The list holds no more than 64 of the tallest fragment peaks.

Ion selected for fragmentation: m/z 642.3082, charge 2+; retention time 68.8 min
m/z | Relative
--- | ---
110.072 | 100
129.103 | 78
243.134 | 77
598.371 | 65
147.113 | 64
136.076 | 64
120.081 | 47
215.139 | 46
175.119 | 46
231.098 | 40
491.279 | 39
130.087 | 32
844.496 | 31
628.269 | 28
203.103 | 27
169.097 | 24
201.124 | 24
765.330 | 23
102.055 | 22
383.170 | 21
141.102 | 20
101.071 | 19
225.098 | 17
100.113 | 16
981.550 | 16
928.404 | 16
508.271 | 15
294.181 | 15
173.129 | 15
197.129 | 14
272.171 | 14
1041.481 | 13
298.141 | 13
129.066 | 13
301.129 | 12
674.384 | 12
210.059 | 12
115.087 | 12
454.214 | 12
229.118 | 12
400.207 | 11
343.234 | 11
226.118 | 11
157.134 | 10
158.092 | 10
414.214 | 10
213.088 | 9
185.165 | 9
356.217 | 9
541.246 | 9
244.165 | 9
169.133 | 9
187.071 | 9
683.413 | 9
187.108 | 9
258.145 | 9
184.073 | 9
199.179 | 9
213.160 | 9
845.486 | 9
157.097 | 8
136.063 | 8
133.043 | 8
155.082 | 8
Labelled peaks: y1 at 147.113, y2 at 294.181, y3 at 454.214, y4 at 541.246, y5 at 628.269, y6 at 765.330, y6^2 at 383.170, y7 at 928.404, y8 at 1041.481, b2 at 243.134, b3 at 356.217, y1-H2O at 129.103, y1-NH3 at 130.087, a2 at 215.139, int. HS at 225.098, int. YH at 301.129, int. LYH at 414.214, E immonium at 102.055, H immonium at 110.072, F immonium at 120.081, C(cam) immonium at 133.043, Y immonium at 136.076
Likeliest peptide: LELYHSSC(cam)FK
Estimated confidence: 0.99
Competing matches: nothing close
Elemental formula: C58H86N14O17S
Calculated monoisotopic mass: 1282.6016 Da
Explained intensity: 51%
Bonds covered: 8 of 9
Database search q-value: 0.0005
From protein: DUF19 domain-containing protein (CELE_F54F7.3, Q20790)
Taxon: Caenorhabditis elegans
Order not fixed by the main ion series: L1-E2

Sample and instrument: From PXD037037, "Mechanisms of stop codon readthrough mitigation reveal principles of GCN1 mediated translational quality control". The study covers Caenorhabditis elegans and Homo sapiens. Proteins were subjected to digestion with trypsin. Instrument = Q Exactive HF; fragmentation = HCD.